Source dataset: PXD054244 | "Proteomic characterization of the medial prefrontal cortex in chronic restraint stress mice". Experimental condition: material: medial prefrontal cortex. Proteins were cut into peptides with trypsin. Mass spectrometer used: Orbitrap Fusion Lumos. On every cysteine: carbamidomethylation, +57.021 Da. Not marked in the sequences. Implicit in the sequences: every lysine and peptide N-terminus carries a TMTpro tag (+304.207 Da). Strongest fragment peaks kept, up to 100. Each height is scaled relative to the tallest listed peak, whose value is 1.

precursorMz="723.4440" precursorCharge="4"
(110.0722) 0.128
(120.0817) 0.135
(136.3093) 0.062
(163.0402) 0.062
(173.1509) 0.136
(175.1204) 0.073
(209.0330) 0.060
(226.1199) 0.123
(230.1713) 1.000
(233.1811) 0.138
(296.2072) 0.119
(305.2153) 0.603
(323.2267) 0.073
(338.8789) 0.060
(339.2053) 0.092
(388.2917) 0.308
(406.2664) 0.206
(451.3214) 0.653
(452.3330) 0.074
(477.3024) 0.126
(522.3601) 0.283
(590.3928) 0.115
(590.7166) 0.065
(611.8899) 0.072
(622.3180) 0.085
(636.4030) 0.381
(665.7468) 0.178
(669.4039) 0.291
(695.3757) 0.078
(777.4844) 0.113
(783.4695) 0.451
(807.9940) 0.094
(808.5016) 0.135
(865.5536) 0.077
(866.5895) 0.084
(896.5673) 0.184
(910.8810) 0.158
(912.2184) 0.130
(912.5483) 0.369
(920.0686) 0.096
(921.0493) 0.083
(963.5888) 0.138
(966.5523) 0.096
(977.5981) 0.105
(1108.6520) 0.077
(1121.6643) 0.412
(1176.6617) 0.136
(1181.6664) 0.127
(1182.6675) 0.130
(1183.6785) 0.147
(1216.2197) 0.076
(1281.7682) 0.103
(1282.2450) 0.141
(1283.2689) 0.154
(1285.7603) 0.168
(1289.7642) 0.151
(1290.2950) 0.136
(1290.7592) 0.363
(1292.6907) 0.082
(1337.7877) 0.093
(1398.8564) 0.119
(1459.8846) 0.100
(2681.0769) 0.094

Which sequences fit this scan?
TALKAEDKPQLFNAK
Reliability: almost certain, 99%

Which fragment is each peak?
451.32 (y1), 305.22 (intact tag), 783.47 (y4), 1121.66 (y7), 636.40 (y3), 669.40 (b7++), 522.36 (y2), 406.27 (b1), 896.57 (y5), 665.75 (b10+++), 120.08 (imm(F)), 477.30 (b2), 590.39 (b3), 777.48 (y8++), 1337.79 (b7), 339.21 (internal PQL), 611.89 (b6++), 590.72 (b8+++)

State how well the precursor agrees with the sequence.
The m/z should be 723.4431 in theory, so the error is +1.2 ppm.

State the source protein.
Protein FAM171B (Fam171b, Q14CH0), residues 417 to 431.